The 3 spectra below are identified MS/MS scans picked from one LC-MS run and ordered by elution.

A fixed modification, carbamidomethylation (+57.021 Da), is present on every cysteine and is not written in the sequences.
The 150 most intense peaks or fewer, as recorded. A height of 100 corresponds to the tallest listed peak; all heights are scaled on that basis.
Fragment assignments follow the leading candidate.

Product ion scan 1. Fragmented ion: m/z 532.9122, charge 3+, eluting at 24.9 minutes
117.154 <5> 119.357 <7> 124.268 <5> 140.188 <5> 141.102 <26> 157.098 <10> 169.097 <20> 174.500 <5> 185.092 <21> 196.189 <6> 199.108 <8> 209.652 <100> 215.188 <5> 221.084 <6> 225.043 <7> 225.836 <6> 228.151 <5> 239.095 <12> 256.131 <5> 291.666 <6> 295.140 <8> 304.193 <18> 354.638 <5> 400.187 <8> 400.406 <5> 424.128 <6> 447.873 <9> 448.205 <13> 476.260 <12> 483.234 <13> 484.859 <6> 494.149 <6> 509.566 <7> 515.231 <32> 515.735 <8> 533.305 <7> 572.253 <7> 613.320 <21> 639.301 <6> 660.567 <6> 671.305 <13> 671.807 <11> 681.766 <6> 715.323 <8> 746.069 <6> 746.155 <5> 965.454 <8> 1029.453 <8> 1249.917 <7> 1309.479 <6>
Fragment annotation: 476.260: y4, 613.320: y5, 1029.453: y9, 515.231: y9^2, 572.253: y10^2, 671.305: y12^2, 447.873: y12^3, 169.097: b2, 256.131: b3, 965.454: y9-CH4SO, 483.234: y9-CH4SO^2, 639.301: y12-CH4SO^2, 141.102: a2, 448.205: y12^3 iso1, 515.735: y9^2 iso1, 671.807: y12^2 iso1
Sequence: APSPTNPGM(+15.99)DHPFGR [90%]
Cleavages seen: 6 of 14

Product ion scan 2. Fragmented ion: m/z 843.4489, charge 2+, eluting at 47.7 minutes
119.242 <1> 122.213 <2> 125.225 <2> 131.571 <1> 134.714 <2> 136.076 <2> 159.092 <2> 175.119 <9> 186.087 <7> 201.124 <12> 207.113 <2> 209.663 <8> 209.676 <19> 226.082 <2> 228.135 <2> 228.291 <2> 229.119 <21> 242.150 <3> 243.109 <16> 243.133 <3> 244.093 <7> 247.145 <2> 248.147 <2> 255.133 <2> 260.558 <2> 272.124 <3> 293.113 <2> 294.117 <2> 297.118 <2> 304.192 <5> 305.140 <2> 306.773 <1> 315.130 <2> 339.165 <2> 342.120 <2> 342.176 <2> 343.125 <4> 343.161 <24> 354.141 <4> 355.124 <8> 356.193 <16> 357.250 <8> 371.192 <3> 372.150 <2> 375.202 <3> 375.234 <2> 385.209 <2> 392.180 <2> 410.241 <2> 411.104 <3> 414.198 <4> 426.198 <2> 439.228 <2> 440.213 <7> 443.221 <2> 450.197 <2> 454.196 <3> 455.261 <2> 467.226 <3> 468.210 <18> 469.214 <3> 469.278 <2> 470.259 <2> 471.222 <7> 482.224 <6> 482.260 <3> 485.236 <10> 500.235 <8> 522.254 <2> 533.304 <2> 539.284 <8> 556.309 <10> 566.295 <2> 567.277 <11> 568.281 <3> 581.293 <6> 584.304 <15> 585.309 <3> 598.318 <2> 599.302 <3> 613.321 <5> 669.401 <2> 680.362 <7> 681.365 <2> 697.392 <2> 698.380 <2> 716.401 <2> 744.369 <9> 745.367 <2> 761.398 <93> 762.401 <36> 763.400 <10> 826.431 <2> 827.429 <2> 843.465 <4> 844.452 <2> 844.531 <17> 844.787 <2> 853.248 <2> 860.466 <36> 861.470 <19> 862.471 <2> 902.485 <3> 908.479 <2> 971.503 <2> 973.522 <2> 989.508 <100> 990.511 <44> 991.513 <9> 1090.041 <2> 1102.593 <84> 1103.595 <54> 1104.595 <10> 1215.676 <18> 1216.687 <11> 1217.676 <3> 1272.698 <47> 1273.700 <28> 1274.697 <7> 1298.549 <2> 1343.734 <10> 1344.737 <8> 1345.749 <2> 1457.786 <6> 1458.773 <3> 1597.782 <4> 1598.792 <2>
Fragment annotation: 175.119: y1, 375.234: y3, 533.304: y5, 761.398: y7, 860.466: y8, 989.508: y9, 1102.593: y10, 1215.676: y11, 1272.698: y12, 1343.734: y13, 1457.786: y14, 229.119: b2, 343.161: b3, 414.198: b4, 471.222: b5, 584.304: b6, 697.392: b7, 826.431: b8, 744.369: y7-NH3, 971.503: y9-H2O, 454.196: b5-NH3, 566.295: b6-H2O, 567.277: b6-NH3, 680.362: b7-NH3, 908.479: b9-NH3, 201.124: a2, 556.309: a6, 186.087: internal NA, 226.082: internal EN-H2O, 242.150: internal AGL, 243.109: internal NAG, 243.133: internal IE, 244.093: internal EN, 297.118: internal ENA-H2O, 315.130: internal ENA, 356.193: internal NAGL, 372.150: internal ENAG, 568.281: b6-NH3 iso1, 585.309: b6 iso1, 681.365: b7-NH3 iso1, 745.367: y7-NH3 iso1, 762.401: y7 iso1, 763.400: y7 iso2, 827.429: b8 iso1, 861.470: y8 iso1, 862.471: y8 iso2, 990.511: y9 iso1, 991.513: y9 iso2, 1103.595: y10 iso1, 1104.595: y10 iso2, 1216.687: y11 iso1, 1273.700: y12 iso1, 1274.697: y12 iso2, 1344.737: y13 iso1, 1345.749: y13 iso2
Sequence: VENAGLIEVPMGTTVR [99%]
Cleavages seen: 11 of 15

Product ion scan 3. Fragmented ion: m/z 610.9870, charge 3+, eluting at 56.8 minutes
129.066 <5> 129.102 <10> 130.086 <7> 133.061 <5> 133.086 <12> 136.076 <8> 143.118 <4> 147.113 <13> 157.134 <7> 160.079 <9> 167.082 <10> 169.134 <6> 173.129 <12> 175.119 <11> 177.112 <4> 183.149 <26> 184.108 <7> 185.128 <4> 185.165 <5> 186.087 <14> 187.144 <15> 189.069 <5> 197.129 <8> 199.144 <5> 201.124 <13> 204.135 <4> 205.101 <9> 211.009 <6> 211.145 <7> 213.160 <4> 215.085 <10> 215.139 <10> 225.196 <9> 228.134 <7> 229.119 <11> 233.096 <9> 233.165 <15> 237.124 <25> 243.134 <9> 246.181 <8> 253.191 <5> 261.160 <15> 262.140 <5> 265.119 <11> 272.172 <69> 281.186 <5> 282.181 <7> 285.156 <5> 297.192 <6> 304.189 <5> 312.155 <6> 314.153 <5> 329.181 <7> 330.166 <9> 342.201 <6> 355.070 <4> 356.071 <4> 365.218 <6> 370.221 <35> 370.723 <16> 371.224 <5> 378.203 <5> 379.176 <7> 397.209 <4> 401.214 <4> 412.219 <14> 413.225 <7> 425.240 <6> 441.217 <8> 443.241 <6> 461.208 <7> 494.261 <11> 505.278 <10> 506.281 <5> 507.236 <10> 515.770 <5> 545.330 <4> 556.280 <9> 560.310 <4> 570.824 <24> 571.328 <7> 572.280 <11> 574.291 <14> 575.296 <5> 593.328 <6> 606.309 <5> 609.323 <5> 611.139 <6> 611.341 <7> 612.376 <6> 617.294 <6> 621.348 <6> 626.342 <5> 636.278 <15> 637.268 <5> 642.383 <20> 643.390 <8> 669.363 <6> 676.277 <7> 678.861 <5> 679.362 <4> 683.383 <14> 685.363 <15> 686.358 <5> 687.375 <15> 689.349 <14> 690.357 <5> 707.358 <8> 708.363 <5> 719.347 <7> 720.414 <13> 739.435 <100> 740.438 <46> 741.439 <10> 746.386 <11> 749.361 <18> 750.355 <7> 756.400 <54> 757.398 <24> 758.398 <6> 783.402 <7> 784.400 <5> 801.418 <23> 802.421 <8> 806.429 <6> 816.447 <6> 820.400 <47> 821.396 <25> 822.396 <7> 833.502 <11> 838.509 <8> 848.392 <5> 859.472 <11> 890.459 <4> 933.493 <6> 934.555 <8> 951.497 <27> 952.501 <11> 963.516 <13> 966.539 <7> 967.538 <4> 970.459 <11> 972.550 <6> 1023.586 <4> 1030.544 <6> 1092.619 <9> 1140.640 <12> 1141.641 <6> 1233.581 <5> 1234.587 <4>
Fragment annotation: 175.119: y1, 379.176: y3, 507.236: y4, 636.278: y5, 749.361: y6, 820.400: y7, 1030.544: y9, 515.770: y9^2, 233.096: b2, 461.208: b4, 574.291: b5, 687.375: b6, 801.418: b7, 572.280: y5-CH4SO, 685.363: y6-CH4SO, 756.400: y7-CH4SO, 966.539: y9-CH4SO, 215.085: b2-H2O, 314.153: b3-H2O, 556.280: b5-H2O, 669.363: b6-H2O, 783.402: b7-H2O, 205.101: a2, 575.296: b5 iso1, 757.398: y7-CH4SO iso1, 758.398: y7-CH4SO iso2, 784.400: b7-H2O iso1, 802.421: b7 iso1, 821.396: y7 iso1, 822.396: y7 iso2, 967.538: y9-CH4SO iso1
Sequence: MTVELINPIAIEQGM(+15.99)R [99%]
Cleavages seen: 11 of 15

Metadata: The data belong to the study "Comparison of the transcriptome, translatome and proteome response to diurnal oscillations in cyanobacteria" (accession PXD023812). The sample was taken from Synechocystis sp. PCC 6803 substr. GT-I. Sample details: strain: PCC 6803 substrain GT-I; material: cells; medium: BG-11; setting: turbidostat photobioreactor, artificial day-night light regime, 7% CO2. Digestion: trypsin. Data were collected with HCD fragmentation on Q Exactive HF.